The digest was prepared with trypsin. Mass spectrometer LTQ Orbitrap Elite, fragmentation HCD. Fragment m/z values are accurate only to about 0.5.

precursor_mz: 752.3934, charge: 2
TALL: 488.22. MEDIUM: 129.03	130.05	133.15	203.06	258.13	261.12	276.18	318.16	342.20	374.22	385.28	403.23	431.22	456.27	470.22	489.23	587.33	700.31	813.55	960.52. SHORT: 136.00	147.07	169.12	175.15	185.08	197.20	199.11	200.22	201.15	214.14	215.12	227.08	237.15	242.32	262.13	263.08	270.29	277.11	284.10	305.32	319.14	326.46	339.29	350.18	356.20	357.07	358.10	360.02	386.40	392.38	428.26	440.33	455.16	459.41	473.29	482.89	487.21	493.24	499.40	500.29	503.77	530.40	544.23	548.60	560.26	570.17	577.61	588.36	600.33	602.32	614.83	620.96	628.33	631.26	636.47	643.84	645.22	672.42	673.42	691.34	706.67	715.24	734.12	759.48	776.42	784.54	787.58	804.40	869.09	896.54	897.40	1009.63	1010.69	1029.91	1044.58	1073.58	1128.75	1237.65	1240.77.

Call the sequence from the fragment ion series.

The precursor, m/z 752.3934 with charge state 2+, has neutral mass 1502.772 Da.

y series, read from the C-terminus, beginning at water plus a proton (19.018):
y1 147.07: +128.05 = K/Q
y2 276.18: +129.11 = E
y4 488.22: +212.04 = tentatively D + P, or L/I + V, order unknown
y5 587.33: +99.11 = V
y6 700.31: +112.98 = L/I
y7 813.55: +113.24 = L/I
y8 960.52: +146.97 = maybe F, or M(+15.99)
y9 1073.58: +113.06 = L/I
Whole peptide (MH+) minus the last y ion: 430.20 = a gap (residues unknown)

Starting from a proton (1.007), the b series reads from the N-terminus:
b2 203.06: +202.05 = tentatively A + M, or C + V, or D + S, or T + T, order unknown
b3 318.16: +115.10 = D
b4 431.22: +113.06 = L/I
b5 544.23: +113.01 = L/I
b6 691.34: +147.11 = maybe F, or M(+15.99)
b7 804.40: +113.06 = L/I

What the steps support is [202.05 Da]DLL[147.11 Da]LLV[212.04 Da]E(K/Q); they leave the rest open. Read L as L or I.

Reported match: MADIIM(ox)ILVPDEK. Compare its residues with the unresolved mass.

202.05 = MA (calculated 202.078)
147.11 = M(ox) (calculated 147.035)
212.04 = PD (calculated 212.080)
Whole peptide: calculated 1502.772 Da, measured 1502.772.

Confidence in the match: 0.99
Identified fragments: 129.03 y1-H2O; 147.07 y1; 175.15 a2; 185.08 b2-H2O; 203.06 b2; 258.13 y2-H2O; 276.18 y2; 318.16 b3; 374.22 y3-NH3; 403.23 a4; 431.22 b4; 470.22 y4-H2O; 488.22 y4; 489.23 y4 13C; 544.23 b5; 587.33 y5; 588.36 y5 13C; 691.34 b6; 700.31 y6; 776.42 a7; 804.40 b7; 813.55 y7; 960.52 y8; 1073.58 y9